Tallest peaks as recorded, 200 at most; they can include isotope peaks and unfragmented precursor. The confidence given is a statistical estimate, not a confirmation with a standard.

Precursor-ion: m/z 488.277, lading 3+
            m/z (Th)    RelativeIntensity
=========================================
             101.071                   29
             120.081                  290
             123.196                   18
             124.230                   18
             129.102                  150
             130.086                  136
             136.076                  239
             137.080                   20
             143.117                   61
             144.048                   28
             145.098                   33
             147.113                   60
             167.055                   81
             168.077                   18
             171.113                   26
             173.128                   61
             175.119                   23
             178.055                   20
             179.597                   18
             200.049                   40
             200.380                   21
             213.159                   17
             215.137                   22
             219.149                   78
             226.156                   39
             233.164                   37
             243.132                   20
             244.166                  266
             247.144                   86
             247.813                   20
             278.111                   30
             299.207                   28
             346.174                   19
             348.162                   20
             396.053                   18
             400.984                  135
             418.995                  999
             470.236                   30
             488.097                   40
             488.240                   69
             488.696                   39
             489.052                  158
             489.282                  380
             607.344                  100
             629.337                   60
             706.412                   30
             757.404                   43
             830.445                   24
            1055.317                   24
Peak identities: 147.113 y1 +K, 244.166 y2 +P, 607.344 y5 +YSI, 706.412 y6 +V, 171.113 b1 +(+57.02)-I, 299.207 b2 +K, 757.404 b6, 129.102 y1-H2O, 130.086 y1-NH3, 226.156 y2-H2O, 143.117 a1, 136.076 Imm-Y, 137.080 Imm-Y M+1
Peptide candidates: {"(+57.02)-IKTDEIVYSIPK": "favoured"}

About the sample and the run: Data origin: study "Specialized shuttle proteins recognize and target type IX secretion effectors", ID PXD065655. Material from Flavobacterium johnsoniae was analysed. Sample details: strain: CJ1827 (streptomycin-resistant derivative of ATCC 17061); material: cell lysate; medium: Casitone Yeast Extract (CYE); extract: anti-GFP co-immunoprecipitation after DSSO cross-linking. The protease used was trypsin. Spectrometer: Q Exactive Plus. Charge deconvolution was applied to those fragments whose charge was readable.